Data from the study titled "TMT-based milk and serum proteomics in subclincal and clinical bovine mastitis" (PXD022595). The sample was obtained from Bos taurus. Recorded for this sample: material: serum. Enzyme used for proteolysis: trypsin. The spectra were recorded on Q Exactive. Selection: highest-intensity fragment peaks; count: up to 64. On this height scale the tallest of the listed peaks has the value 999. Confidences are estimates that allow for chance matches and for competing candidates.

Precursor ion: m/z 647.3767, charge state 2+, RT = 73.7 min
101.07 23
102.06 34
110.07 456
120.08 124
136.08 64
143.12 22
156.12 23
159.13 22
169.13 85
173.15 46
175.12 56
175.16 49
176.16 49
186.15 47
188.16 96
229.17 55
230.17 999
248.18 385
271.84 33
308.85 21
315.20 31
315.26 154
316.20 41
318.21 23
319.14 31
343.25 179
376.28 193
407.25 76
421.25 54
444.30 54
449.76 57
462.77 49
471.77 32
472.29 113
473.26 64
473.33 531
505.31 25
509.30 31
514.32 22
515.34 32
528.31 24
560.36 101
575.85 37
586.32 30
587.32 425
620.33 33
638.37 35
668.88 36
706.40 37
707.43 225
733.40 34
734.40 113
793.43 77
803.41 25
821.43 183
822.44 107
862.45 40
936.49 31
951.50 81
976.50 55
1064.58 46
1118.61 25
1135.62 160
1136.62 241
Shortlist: {"(tmt)-LEDFSPK(tmt)": 0.99}
Modifications: a TMT 6/10/11-plex tag on the N-terminus and a TMT 6/10/11-plex tag on K7 | Chemical formula: C54[13C]8H98N10[15N]2O17 | Monoisotopic mass: 1292.7382 Da | Share of listed intensity explained: 55% | Cleavages seen: 6 of 6 | Source protein: Leucine rich alpha-2-glycoprotein 1 (LRG1, A0AAA9TBW3) | Position in protein: 116-122
Identified fragments: imm E = 102.06; imm F = 120.08; cleaved tag = 230.17; a1 = 315.26; b1 = 343.25; y1 = 376.28; a2 = 444.30; b2 = 472.29; y2 = 473.33; y3 = 560.36; b3 = 587.32; parent-H2O(2+) = 638.37; y4 = 707.43; b4 = 734.40; a5 = 793.43; b5-H2O = 803.41; b5 = 821.43; y6 = 951.50